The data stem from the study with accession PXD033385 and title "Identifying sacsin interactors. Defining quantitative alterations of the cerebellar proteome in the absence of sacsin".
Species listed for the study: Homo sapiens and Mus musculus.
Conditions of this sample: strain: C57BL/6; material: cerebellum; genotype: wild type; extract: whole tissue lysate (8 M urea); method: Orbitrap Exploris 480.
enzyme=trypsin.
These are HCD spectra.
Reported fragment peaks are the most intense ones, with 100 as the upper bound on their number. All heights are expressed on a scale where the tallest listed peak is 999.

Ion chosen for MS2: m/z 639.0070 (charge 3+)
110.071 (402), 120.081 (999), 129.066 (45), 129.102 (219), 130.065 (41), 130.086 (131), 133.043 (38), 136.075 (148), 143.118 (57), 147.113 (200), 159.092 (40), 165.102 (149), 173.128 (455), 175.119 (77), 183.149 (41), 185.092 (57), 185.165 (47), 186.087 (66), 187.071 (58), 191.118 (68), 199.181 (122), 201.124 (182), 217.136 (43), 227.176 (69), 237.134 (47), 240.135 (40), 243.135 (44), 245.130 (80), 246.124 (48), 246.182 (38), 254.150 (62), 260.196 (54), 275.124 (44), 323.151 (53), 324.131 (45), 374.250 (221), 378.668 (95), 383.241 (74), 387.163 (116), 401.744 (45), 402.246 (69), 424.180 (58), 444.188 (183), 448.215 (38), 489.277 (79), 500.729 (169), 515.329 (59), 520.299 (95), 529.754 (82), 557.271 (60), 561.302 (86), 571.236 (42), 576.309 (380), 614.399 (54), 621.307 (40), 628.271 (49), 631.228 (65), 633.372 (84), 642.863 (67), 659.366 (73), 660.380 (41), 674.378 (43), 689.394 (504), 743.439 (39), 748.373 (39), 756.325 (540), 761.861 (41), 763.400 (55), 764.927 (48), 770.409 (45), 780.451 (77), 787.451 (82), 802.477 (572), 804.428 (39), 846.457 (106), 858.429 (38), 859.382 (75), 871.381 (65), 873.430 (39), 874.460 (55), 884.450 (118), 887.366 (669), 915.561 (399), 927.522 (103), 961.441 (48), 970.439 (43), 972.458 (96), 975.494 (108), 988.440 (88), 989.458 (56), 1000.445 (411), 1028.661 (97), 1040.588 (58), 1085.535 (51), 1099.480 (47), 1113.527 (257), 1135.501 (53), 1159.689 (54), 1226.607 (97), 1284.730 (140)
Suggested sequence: RDDPSGQMLLLLSDARK - 0.99
Modified residues: none; Formula: C80H139N25O27S; Theoretical neutral mass: 1913.9993 Da; Explained intensity: 55%; Bonds covered: 11 of 16; Source protein: Plectin (Plec, Q9QXS1); Residues: 4010-4026
Fragment annotation: 147.113 -> y1 +K | 374.250 -> y3 +AR | 489.277 -> y4 +D | 576.309 -> y5 +S | 689.394 -> y6 +L | 802.477 -> y7 +L | 401.744 -> y7++ | 915.561 -> y8 +L | 1159.689 -> y10 +ML | 764.927 -> y14++ | 387.163 -> b3 +RDD | 628.271 -> b6 +PSG | 756.325 -> b7 +Q | 378.668 -> b7++ | 887.366 -> b8 +M | 444.188 -> b8++ | 1000.445 -> b9 +L | 500.729 -> b9++ | 1113.527 -> b10 +L | 557.271 -> b10++ | 1226.607 -> b11 +L | 129.102 -> y1-H2O | 130.086 -> y1-NH3 | 972.458 -> a9 | 1085.535 -> a10 | 173.128 -> internal-LS-CO | 185.092 -> internal-PS | 186.087 -> internal-GQ | 187.071 -> internal-DA | 199.181 -> internal-LL-CO | 201.124 -> internal-LS | 217.136 -> internal-ML-CO | 227.176 -> internal-LL | 245.130 -> internal-ML